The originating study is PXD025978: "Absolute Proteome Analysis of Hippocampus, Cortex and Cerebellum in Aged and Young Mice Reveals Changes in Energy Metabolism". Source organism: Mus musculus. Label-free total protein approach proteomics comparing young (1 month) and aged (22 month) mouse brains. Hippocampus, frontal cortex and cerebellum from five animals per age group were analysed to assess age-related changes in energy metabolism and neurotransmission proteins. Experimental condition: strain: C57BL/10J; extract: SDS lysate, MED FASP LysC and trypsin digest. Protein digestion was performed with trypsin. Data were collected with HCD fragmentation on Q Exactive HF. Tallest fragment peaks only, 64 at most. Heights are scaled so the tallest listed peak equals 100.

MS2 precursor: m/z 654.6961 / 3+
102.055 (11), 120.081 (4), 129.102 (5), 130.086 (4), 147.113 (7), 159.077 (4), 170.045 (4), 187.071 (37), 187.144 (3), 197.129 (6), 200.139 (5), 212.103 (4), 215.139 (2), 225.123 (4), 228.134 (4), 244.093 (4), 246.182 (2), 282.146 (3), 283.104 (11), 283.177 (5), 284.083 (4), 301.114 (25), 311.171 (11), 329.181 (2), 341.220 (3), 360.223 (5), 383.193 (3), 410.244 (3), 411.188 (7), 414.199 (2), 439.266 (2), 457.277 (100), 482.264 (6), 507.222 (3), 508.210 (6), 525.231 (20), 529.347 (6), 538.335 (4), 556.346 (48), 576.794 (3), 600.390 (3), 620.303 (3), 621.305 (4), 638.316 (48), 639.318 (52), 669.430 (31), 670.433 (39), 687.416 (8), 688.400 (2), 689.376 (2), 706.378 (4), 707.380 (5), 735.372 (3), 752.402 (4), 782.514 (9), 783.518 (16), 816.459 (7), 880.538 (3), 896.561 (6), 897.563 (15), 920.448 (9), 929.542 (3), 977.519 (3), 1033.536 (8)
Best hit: QISR(+0.98)DYGVLLESAGIALR - 30%; else Q(+0.98)ISRDYGVLLESAGIALR - 30%
The doubt is over which residue is modified.
Neutral mass: 1961.066 Da
Matched peaks, taking the likeliest candidate:
ion	m/z
E immonium	102.055
b2-NH3	225.123
b3-H2O	311.171
b3	329.181
b7(2+)	411.188
y5	529.347
y6	600.390
y7	687.416
y8	816.459
b8	920.448
y9	929.542
b9	1033.536